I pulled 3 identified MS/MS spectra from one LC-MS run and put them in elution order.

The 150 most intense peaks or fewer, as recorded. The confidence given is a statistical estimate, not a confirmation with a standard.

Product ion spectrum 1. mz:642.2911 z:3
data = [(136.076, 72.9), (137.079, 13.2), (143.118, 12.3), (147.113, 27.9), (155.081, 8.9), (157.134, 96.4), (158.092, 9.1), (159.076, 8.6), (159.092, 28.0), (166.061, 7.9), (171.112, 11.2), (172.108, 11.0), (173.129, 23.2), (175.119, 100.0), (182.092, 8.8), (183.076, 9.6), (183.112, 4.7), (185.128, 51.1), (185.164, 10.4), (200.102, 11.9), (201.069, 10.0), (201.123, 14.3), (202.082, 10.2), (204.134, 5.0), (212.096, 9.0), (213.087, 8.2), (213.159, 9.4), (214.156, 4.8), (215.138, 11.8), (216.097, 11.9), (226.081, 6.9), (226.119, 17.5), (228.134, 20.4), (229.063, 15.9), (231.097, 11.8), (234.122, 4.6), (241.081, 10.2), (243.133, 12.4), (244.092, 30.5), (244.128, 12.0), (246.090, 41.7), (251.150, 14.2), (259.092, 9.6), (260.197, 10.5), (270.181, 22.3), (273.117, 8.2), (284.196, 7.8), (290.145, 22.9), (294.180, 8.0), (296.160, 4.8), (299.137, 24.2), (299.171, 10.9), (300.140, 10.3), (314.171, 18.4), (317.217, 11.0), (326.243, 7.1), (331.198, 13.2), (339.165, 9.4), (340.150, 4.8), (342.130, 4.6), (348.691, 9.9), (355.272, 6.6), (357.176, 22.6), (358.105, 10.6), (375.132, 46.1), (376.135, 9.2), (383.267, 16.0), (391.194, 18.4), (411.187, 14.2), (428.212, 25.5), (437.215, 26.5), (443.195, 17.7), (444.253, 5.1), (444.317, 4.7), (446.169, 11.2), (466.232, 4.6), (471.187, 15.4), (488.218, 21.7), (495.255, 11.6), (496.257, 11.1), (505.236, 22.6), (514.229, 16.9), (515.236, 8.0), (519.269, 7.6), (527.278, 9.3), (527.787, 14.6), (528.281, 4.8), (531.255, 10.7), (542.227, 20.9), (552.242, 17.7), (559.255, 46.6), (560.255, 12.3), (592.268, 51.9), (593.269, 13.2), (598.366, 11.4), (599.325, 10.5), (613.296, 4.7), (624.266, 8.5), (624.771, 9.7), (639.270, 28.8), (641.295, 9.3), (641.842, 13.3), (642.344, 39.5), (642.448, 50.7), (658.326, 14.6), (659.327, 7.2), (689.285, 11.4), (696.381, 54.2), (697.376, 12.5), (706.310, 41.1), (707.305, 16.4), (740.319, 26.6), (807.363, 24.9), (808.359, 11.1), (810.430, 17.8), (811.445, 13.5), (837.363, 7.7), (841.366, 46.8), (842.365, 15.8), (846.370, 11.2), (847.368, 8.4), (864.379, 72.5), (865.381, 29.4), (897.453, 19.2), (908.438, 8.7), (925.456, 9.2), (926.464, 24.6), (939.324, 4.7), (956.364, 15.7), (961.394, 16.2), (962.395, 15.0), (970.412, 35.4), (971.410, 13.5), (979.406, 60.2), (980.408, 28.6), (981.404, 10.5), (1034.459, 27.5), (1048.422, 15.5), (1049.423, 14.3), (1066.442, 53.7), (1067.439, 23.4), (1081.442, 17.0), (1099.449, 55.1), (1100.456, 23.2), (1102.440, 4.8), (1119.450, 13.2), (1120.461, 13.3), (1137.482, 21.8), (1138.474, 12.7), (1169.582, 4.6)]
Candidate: MNELATQSANGTNSNTDR as its M+1 isotope, probability 0.90
Modifications: none
Molecular formula: C73H122N26O33S
Share of listed intensity explained: 30%
Precursor neutral mass: 1923.851 Da (M+1 peak)
Order not fixed by the main ion series: M1-N2, T6-N10
Peak identities: y1 (175.119); y2 (290.145); y3 (391.194); y4 (505.236); y5 (592.268); y6 (706.310); y7 (807.363); y8 (864.379); y16+++ (560.255); b2 (246.090); b3 (375.132); b4 (488.218); b5 (559.255); y1-NH3 (158.092); y2-NH3 (273.117); y6-NH3 (689.285); y8-H2O (846.370); y9-NH3 (961.394); y12-NH3++ (624.266); b2-NH3 (229.063); b3-NH3 (358.105); b4-NH3 (471.187); b5-NH3 (542.227); a5 (531.255); int ELA-H2O (296.160); int ELA (314.171); int NEL-H2O (339.165); int NEL (357.176); int NELA (428.212); b3 isotope (376.135); y5 isotope (593.269); y12-NH3++ isotope (624.771); y7 isotope (808.359); y8-H2O isotope (847.368); y8 isotope (865.381); y9-NH3 isotope (962.395)

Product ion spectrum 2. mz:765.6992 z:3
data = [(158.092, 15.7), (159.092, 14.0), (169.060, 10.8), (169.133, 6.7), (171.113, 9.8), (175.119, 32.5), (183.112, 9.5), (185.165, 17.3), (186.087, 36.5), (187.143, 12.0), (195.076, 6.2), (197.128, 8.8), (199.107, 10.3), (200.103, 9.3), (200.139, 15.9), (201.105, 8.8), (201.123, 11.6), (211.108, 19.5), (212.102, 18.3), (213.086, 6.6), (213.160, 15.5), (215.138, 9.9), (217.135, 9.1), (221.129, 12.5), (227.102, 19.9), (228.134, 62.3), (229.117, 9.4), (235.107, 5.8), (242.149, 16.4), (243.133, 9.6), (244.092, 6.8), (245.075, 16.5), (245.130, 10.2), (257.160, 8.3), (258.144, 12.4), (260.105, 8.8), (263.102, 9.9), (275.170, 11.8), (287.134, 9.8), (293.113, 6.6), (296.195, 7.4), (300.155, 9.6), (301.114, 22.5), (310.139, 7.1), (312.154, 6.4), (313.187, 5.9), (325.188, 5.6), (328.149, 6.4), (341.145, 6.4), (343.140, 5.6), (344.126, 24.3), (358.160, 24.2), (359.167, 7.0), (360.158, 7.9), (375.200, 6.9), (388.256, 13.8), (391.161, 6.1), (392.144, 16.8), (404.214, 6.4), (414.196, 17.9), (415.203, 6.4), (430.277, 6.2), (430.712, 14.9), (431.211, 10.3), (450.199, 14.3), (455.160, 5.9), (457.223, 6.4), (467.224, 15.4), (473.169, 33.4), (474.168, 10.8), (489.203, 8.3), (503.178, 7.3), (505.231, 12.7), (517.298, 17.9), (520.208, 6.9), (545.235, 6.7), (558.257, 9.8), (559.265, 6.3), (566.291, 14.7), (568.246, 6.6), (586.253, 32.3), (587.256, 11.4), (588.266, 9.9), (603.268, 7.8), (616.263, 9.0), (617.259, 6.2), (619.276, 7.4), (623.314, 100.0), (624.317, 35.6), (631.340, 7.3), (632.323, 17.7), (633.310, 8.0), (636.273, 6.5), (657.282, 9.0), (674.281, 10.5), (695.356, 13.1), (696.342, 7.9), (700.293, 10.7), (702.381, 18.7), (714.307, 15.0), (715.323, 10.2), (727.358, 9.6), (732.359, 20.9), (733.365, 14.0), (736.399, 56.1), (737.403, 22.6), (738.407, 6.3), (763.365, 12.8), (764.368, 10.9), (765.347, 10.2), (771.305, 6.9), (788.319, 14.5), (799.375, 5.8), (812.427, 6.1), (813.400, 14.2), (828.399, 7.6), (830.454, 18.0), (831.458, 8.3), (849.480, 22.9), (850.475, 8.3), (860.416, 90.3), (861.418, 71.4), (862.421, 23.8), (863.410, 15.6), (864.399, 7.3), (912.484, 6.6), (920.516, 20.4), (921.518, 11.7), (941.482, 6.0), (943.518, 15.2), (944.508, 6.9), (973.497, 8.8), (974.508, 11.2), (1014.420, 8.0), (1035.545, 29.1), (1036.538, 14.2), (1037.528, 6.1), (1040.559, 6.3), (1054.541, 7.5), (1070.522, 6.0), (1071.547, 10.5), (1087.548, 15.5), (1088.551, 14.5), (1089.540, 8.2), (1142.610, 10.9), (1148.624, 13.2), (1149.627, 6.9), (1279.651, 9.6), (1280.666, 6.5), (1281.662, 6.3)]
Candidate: NADIMENPEMLDALIGVYER as its M+2 isotope, probability 0.99
Modifications: none
Molecular formula: C98H157N25O34S2
Share of listed intensity explained: 32%
Precursor neutral mass: 2294.076 Da (M+2 peak)
Order not fixed by the main ion series: N1-A2, P8-E9, Y18-E19
Peak identities: y1 (175.119); y3 (467.224); y4 (566.291); y5 (623.314); y6 (736.399); y7 (849.480); y8 (920.516); y9 (1035.545); y10 (1148.624); b2 (186.087); b3 (301.114); b4 (414.196); b5 (545.235); b6 (674.281); b7 (788.319); b9 (1014.420); y2-NH3 (287.134); y3-NH3 (450.199); y11-H2O++ (631.340); y12-NH3++ (696.342); b2-NH3 (169.060); b7-NH3 (771.305); a2 (158.092); int ADI (300.155); int ENP (341.145); int DIM (360.158); int DIME (489.203); int PEMLD (586.253); b4 isotope (415.203); int PEMLD isotope (587.256); y5 isotope (624.317); y6 isotope (737.403); y6 2nd isotope (738.407); y8 isotope (921.518); y10 isotope (1149.627)

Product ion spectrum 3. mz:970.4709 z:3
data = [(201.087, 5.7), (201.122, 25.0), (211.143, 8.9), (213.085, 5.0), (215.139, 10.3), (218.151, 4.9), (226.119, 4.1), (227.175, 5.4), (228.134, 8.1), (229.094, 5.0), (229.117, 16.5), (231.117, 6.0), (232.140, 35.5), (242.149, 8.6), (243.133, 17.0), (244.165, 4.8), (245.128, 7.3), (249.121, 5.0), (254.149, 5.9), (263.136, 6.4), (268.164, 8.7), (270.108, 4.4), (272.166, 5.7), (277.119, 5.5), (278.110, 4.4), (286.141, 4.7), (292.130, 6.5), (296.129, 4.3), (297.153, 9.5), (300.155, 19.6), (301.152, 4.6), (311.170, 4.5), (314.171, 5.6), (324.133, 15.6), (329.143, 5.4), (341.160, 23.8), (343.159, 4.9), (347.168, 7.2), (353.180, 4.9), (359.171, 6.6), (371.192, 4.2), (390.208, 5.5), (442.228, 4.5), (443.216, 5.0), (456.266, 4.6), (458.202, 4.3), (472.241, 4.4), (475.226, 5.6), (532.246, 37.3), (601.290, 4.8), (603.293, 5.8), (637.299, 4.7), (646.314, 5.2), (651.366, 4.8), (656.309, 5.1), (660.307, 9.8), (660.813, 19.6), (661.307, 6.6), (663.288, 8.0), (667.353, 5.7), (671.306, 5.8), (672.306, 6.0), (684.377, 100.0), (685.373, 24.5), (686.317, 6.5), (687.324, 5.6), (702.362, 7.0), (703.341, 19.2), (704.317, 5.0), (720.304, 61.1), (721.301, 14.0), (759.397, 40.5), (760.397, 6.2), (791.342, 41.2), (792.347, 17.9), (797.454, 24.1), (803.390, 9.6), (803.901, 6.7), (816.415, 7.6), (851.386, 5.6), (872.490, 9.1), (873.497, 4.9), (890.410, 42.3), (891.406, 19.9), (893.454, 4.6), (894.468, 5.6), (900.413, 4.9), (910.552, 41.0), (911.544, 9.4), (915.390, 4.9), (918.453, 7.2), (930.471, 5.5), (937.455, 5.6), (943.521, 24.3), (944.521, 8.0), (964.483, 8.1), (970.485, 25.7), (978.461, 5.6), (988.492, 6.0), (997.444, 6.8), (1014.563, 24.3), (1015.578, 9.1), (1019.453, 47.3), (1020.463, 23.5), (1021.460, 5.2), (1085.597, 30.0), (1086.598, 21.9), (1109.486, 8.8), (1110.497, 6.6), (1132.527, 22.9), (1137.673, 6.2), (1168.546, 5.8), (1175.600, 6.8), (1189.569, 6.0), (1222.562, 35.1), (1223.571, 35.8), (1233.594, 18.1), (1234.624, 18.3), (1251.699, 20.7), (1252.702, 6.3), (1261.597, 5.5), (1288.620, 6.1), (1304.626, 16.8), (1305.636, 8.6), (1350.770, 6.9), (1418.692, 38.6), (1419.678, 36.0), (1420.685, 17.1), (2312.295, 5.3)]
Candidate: IPSYNQLFSGDPVWATLEVAGMGQDGR as its M+1 isotope, probability 0.99
Modifications: none
Molecular formula: C129H194N34O41S
Share of listed intensity explained: 40%
Precursor neutral mass: 2908.391 Da (M+1 peak)
Order not fixed by the main ion series: I1-P2, S3-Q6, F8-D11, P12-V13, G26-R27
Peak identities: y2 (232.140); y3 (347.168); y4 (475.226); y5 (532.246); y6 (663.288); y7 (720.304); y8 (791.342); y9 (890.410); y10 (1019.453); y11 (1132.527); y12 (1233.594); y13 (1304.626); b2 (211.143); b6 (703.341); b7 (816.415); b11 (1222.562); b13 (1418.692); y4-NH3 (458.202); b6-NH3 (686.317); int VAG (228.134); int GDP (270.108); int FSG (292.130); int EVA (300.155); int WAT-H2O (341.160); int WAT (359.171); b6-NH3 isotope (687.324); y7 isotope (721.301); y8 isotope (792.347); y9 isotope (891.406); y10 isotope (1020.463); y10 2nd isotope (1021.460); b11 isotope (1223.571); y13 isotope (1305.636)

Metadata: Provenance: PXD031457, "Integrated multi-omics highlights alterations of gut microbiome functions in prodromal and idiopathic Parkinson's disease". Multi-omics study (metagenomics, metatranscriptomics, metabolomics and metaproteomics) of fecal microbiomes from people with Parkinson's disease, people with idiopathic REM sleep behaviour disorder (a prodrome of Parkinson's disease) and healthy controls. These runs are label-free metaproteomics of stool samples, aimed at functional differences of the gut microbiome between the groups. The sample: organism: human gut metagenome; material: feces. Protein cleavage by trypsin. Instrument of acquisition: Q Exactive HF.